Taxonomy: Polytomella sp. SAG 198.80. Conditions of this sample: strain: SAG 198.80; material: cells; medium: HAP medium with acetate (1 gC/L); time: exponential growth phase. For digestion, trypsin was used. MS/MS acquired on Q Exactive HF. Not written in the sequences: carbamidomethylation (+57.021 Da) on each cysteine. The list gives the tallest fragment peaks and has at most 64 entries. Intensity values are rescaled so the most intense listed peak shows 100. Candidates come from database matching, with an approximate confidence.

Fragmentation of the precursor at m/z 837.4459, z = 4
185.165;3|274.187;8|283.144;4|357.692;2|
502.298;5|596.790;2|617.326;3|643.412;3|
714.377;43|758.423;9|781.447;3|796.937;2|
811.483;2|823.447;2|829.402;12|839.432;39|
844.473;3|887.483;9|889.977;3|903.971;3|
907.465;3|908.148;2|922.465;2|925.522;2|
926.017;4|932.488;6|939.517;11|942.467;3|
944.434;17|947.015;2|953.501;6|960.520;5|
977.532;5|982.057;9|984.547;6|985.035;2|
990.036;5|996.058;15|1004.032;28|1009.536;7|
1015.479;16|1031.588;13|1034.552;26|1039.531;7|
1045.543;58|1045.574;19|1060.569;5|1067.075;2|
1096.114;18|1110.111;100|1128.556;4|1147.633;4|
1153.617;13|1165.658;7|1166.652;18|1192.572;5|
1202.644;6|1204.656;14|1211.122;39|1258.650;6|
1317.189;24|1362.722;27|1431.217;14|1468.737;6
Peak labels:
y2 +VR 274.19
y4 +ID 502.30
y5 +D 617.33
y6 +P 714.38
y6^2 357.69
y7 +D 829.40
y8 +D 944.43
y9 +A 1015.48
y10 +L 1128.56
y24^3 907.47
y28^3 1045.54
b11 1165.66
b17^2 939.52
b18^2 +L 996.06
b20^2 +VE 1110.11
b21^2 +L 1166.65
b24^2 +ADD 1317.19
y18-NH3^2 1039.53
b11-H2O 1147.63
a2 185.17
Candidate: VISLVDRPVADSVIRPCLVELADDPDIDVR
Conf.: 90%
Modified residues: only the fixed ones
Theoretical neutral mass: 3345.7602 Da
Intensity explained: 48%
Order taken from the database: V1-I2, S3-D6, R7-D11, S12-C17, V19-E20, I27-D28, V29-R30